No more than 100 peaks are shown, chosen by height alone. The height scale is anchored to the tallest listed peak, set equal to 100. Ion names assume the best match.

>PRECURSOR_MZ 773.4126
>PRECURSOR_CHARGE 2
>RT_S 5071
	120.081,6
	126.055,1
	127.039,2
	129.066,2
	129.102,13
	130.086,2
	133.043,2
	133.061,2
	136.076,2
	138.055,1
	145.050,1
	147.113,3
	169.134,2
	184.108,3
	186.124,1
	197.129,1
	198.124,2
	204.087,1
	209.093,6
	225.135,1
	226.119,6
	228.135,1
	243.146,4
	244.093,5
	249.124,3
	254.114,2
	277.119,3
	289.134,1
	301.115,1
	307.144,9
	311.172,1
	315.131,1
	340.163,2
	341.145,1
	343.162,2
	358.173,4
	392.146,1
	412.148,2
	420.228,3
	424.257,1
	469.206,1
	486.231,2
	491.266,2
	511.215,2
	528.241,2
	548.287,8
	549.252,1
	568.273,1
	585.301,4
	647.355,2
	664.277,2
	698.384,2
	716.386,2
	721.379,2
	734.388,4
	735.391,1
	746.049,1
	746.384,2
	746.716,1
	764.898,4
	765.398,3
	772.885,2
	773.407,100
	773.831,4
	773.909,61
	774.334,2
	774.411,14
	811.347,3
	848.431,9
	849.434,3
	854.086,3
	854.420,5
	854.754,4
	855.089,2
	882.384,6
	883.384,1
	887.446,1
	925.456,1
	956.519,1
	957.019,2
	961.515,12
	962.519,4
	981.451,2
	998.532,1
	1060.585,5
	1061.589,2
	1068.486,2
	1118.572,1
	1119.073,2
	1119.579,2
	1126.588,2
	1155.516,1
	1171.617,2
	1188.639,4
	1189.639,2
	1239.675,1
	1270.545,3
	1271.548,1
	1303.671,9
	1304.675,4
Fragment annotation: int. GA at 129.066, y(1)-H2O at 129.102, y(1)-NH3 at 130.086, imm C(cam) at 133.043, y(1) at 147.113, b(2)-H2O at 225.135, b(2)-NH3 at 226.119, int. QV at 228.135, b(2) at 243.146, int. DQ at 244.093, y(2)-H2O at 289.134, y(2) at 307.144, b(3)-H2O at 340.163, b(3)-NH3 at 341.145, int. DQV at 343.162, b(3) at 358.173, y(3) at 420.228, b(4)-NH3 at 469.206, b(4) at 486.231, y(4) at 491.266, y(5) at 548.287, b(5)-NH3 at 568.273, b(5) at 585.301, y(6) at 647.355, b(6) at 698.384, y(13)++ at 716.386, y(7) at 734.388, y(7) isotope at 735.391, parent-NH3++ at 764.898, parent-NH3++ isotope at 765.398, parent++ at 773.407, parent++ isotope at 773.909, parent++ 2nd isotope at 774.411, y(8) at 848.431, y(8) isotope at 849.434, y(9) at 961.515, y(9) isotope at 962.519, b(9) at 998.532, y(10) at 1060.585, y(10) isotope at 1061.589, b(11) at 1126.588, y(11)-NH3 at 1171.617, y(11) at 1188.639, y(11) isotope at 1189.639, b(12) at 1239.675, y(12) at 1303.671, y(12) isotope at 1304.675
Proposed peptide: NKDQVINSVGALC(cam)K, 99%
PTMs: carbamidomethylation on C13
Theoretical neutral mass: 1544.7981 Da
Error: +8.1 ppm
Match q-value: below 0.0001
Precursor neutral mass: 1544.811 Da
Probable co-eluting peptide: FEDSSVAFDGDTEK/2 at m/z 773.84, with b(2) at 277.119, b(3) at 392.146, y(5) at 549.252, y(6) at 664.277, y(7) at 811.347, y(8) at 882.384, b(8) at 883.384, y(9) at 981.451, y(10) at 1068.486, y(11) at 1155.516, y(12) at 1270.545

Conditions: Organism(s): Bombyx mori. Experimental condition: extract: HILIC glycopeptide enrichment, trypsin in-solution digest. The protein sample was treated with trypsin for digestion. Note that the data were acquired on Q Exactive HF with HCD fragmentation.